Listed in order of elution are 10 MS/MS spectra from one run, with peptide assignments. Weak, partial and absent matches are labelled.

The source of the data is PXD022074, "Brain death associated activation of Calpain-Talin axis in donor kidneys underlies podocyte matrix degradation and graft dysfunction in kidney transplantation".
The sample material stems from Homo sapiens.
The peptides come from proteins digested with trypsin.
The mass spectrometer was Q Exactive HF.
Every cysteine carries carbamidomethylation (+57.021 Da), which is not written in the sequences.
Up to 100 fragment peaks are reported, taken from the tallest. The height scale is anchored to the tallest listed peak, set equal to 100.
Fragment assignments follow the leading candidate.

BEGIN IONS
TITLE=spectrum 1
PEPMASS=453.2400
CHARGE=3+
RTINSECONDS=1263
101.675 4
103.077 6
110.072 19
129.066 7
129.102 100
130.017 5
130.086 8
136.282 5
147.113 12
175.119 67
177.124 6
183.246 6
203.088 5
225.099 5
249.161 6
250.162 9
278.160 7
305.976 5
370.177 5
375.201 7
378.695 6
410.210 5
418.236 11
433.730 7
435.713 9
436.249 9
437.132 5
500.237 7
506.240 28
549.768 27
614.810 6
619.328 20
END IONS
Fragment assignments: 175.119 y1, 375.201 y3, 506.240 y4, 619.328 y5, 378.695 y6^2, 614.810 y10^2, 410.210 y10^3, 129.102 b2^2, 225.099 internal SH, 110.072 imm H
Best hit: KKEQSHIMAER with an M+1 precursor
Confidence: 99%
Formula: C56H97N19O18S; Bonds covered: 7 of 10; Measured neutral mass: 1356.698 Da (M+1 peak); Order taken from the database: E3-S5, A9-E10

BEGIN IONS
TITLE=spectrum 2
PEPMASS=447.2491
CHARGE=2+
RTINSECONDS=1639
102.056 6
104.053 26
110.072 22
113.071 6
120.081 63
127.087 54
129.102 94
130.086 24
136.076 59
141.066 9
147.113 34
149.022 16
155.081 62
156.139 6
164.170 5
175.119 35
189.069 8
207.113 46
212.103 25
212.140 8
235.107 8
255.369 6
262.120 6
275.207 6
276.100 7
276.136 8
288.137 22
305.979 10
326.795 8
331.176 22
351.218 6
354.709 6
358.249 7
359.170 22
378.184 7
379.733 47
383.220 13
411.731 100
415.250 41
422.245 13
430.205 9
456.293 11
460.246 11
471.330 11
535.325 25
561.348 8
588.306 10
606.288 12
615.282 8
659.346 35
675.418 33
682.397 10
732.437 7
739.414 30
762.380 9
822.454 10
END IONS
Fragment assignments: -
Best hit: no reliable match
Measured neutral mass: 892.484 Da

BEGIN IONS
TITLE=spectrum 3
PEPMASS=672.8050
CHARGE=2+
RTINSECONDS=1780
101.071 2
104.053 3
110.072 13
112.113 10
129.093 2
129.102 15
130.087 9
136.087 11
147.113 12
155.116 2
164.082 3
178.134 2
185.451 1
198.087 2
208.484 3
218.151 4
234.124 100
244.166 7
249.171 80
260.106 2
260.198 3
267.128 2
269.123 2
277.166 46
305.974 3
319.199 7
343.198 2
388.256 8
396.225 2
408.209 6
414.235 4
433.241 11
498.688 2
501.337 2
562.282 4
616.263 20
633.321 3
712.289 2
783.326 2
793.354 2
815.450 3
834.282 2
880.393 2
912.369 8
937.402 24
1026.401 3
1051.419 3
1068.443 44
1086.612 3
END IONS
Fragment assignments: 147.113 y1, 218.151 y2, 319.199 y3, 433.241 y4, 562.282 y5, 633.321 y6, 793.354 y7, 880.393 y8, 937.402 y9, 1068.443 y10, 277.166 b2, 408.209 b3, 712.289 b6, 783.326 b7, 912.369 b8, 1026.401 b9, 129.102 y1-H2O, 130.087 y1-NH3, 1051.419 y10-NH3, 112.113 a1, 249.171 a2, 104.053 imm M, 110.072 imm H
Best hit: (+26)-IHMGSCAENTAK
Confidence: 50%
Measured neutral mass: 1343.595 Da

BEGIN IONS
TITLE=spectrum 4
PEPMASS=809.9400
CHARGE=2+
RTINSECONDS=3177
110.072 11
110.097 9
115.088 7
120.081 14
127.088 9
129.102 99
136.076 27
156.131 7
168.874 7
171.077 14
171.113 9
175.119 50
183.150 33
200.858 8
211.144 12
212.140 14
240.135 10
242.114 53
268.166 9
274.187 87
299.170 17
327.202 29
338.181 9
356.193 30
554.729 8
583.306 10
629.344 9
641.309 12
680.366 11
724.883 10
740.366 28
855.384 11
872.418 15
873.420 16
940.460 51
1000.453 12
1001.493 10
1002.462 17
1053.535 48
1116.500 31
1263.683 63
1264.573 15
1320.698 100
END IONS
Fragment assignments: 175.119 y1, 338.181 y2, 680.366 y5, 940.460 y7, 1053.535 y8, 1263.683 y10, 1320.698 y11, 171.077 b2, 299.170 b3, 356.193 b4, 183.150 internal PI-CO, 211.144 internal PI, 268.166 internal GPI, 136.076 imm Y
Best hit: (+26)-SGKGPILMELQTYR
Confidence: 85%
Precursor error: +6.5 ppm; Bonds covered: 8 of 13; Measured neutral mass: 1617.865 Da; Order taken from the database: S1-G2, P5-I6, M8-E9, L10-T12

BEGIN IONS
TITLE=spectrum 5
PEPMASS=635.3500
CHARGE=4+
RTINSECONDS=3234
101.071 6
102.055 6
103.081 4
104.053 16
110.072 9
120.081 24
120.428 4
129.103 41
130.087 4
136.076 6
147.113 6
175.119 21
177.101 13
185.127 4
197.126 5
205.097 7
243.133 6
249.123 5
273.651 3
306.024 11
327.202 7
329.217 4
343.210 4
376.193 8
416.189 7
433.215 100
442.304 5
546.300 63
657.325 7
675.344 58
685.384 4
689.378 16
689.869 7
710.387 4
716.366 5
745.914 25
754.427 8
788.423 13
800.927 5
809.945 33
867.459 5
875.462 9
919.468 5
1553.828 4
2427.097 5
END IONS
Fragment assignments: 175.119 y1, 376.193 y3, 433.215 y4, 546.300 y5, 273.651 y5^2, 675.344 y6, 788.423 y7, 919.468 y8, 329.217 b3, 442.304 b4, 685.384 b6, 689.378 b12^2, 745.914 b13^2, 809.945 b14^2, 875.462 b15^2, 416.189 y4-NH3, 657.325 y6-H2O, 243.133 internal IE, 101.071 imm Q, 102.055 imm E, 104.053 imm M, 110.072 imm H
Best hit: ISKIENLSNLHQLQMLELGSNR with an M+1 precursor
Confidence: 99%
Formula: C108H185N33O35S; Bonds covered: 12 of 21; Measured neutral mass: 2537.371 Da (M+1 peak); Order taken from the database: I1-K3, E5-N6, L7-Q12, S20-N21

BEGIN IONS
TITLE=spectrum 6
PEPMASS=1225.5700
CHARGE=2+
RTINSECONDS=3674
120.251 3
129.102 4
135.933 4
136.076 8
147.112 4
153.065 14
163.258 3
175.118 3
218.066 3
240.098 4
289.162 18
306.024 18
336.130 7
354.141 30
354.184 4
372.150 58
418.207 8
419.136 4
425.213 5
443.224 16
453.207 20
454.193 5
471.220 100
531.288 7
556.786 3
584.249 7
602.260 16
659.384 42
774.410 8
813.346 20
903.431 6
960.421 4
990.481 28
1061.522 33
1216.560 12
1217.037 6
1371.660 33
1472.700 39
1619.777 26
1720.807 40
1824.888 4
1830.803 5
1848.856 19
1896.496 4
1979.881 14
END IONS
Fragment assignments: 175.118 y1, 289.162 y2, 418.207 y3, 531.288 y4, 659.384 y5, 774.410 y6, 990.481 y8, 1061.522 y9, 1371.660 y11, 1472.700 y12, 1619.777 y13, 1720.807 y14, 1848.856 y15, 372.150 b4, 471.220 b5, 602.260 b6, 960.421 b17^2, 153.065 b2-H2O, 240.098 b3-H2O, 354.141 b4-H2O, 453.207 b5-H2O, 454.193 b5-NH3, 584.249 b6-H2O, 813.346 b8-H2O, 443.224 a5, 1216.560 precursor-H2O^2, 1217.037 precursor-NH3^2, 136.076 imm Y
Best hit: (ac)-AGSNVMQTFTFYASEDKLENR
Confidence: 85%
Formula: C106H160N28O37S; Precursor error: +1.4 ppm; Bonds covered: 15 of 20; Measured neutral mass: 2449.125 Da; Order taken from the database: A1-N4, F11-Y12, S14-E15

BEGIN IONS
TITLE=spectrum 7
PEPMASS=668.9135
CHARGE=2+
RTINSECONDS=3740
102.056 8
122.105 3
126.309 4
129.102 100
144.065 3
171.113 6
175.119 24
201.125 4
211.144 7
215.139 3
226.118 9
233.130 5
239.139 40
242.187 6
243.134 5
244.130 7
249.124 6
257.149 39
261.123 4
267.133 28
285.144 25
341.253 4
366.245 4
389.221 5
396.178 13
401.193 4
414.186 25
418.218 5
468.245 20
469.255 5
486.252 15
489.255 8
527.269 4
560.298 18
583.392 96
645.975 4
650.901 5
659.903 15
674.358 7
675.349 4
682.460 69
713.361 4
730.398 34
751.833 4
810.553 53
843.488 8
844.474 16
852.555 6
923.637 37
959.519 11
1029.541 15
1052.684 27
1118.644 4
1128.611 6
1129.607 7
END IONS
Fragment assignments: 175.119 y1, 583.392 y5, 682.460 y6, 810.553 y7, 923.637 y8, 1052.684 y9, 285.144 b2, 414.186 b3, 527.269 b4, 267.133 b2-H2O, 396.178 b3-H2O, 144.065 a1, 257.149 a2, 659.903 precursor-H2O^2, 211.144 internal PL, 215.139 internal LE-CO, 242.187 internal LK, 243.134 internal LE, 341.253 internal LKV, 102.056 imm E
Best hit: (ac)-ELELKVPLVVR
Confidence: 35%
Measured neutral mass: 1335.812 Da

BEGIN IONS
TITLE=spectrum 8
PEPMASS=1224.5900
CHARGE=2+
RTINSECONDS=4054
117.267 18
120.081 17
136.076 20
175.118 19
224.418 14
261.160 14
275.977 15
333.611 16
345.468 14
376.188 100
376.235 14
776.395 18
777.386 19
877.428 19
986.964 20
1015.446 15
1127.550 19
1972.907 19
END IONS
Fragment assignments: 175.118 y1, 776.395 y7, 877.428 y8, 1127.550 y10, 261.160 b2, 376.188 b3, 120.081 imm F, 136.076 imm Y
Best hit: FIDVPTLCEMLSYTPSSSKDR with an M+2 precursor
Confidence: 90%
Formula: C106H168N26O36S2; Bonds covered: 6 of 20; Measured neutral mass: 2447.165 Da (M+2 peak); Order taken from the database: F1-I2, V4-L11, S12-Y13, P15-D20

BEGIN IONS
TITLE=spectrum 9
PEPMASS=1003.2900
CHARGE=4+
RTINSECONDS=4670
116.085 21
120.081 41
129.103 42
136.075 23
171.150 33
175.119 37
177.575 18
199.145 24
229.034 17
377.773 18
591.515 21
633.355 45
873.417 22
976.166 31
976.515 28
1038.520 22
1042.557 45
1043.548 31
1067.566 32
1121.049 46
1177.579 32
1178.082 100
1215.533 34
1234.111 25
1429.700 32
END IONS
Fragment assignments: 175.119 y1, 1042.557 y9, 1121.049 y20^2, 1177.579 y21^2, 1234.111 y22^2, 1429.700 y25^2, 199.145 b2, 633.355 b12^2, 171.150 a2, 120.081 imm F, 136.075 imm Y, 1178.082 y21^2 isotope
Best hit: VVSLKPEVAQVDLYILGQADHFIGNCVSSFTAFVKR with an M+2 precursor
Confidence: 60%
Measured neutral mass: 4009.131 Da (M+2 peak)

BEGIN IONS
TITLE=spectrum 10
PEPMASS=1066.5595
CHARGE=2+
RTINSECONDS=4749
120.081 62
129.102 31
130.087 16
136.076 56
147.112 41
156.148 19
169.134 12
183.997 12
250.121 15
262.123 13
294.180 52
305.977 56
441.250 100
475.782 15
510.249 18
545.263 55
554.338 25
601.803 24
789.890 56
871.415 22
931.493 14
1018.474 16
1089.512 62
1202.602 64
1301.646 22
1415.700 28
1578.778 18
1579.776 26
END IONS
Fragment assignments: -
Best hit: no reliable match
Measured neutral mass: 2131.104 Da